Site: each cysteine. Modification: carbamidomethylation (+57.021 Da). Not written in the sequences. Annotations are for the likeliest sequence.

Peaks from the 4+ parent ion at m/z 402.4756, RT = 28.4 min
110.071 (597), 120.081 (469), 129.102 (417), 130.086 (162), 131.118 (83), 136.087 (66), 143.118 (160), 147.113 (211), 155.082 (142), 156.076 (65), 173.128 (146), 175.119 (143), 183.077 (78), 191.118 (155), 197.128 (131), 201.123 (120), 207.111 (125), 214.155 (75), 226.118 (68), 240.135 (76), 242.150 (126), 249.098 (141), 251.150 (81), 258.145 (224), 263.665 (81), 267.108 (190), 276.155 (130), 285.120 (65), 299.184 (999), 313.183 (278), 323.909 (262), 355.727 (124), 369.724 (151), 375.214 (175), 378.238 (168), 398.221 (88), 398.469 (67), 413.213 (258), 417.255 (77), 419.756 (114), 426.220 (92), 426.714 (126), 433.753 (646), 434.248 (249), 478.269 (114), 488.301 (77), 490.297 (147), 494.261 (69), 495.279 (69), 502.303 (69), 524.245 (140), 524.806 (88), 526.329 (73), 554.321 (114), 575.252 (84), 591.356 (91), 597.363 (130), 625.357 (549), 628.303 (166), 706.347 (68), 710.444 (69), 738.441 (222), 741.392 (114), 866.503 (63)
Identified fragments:
147.113,y1 +K
276.155,y2 +E
413.213,y3 +H
207.111,y3++
628.303,y5 +SQ
741.392,y6 +L
375.214,b3 +AFR
488.301,b4 +L
625.357,b5 +H
313.183,b5++
738.441,b6 +L
369.724,b6++
866.503,b7 +Q
433.753,b7++
490.297,b8++ +L
129.102,y1-H2O
130.086,y1-NH3
258.145,y2-H2O
524.245,y4-NH3
426.220,y7-H2O++
426.714,y7-NH3++
524.806,b9-H2O++
191.118,a2
597.363,a5
710.444,a6
398.221,precursor-NH3++++
173.128,internal LS-CO
201.123,internal LS
214.155,internal LQ-CO
242.150,internal LQ
249.098,internal HE-H2O
251.150,internal LH
267.108,internal HE
554.321,internal FRLH
110.071,imm H
120.081,imm F
398.469,precursor-NH3++++ M+1
Assignment: AFRLHLQLSQHEK
Probability: 99%
Mods: none; Precursor mass error: -0.4 ppm; Bond coverage: 9 of 12; Residues the ladder does not order: A1-R3, S9-Q10

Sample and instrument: Note that fragmentation was by HCD. No biological sample was used; the peptides were synthesised.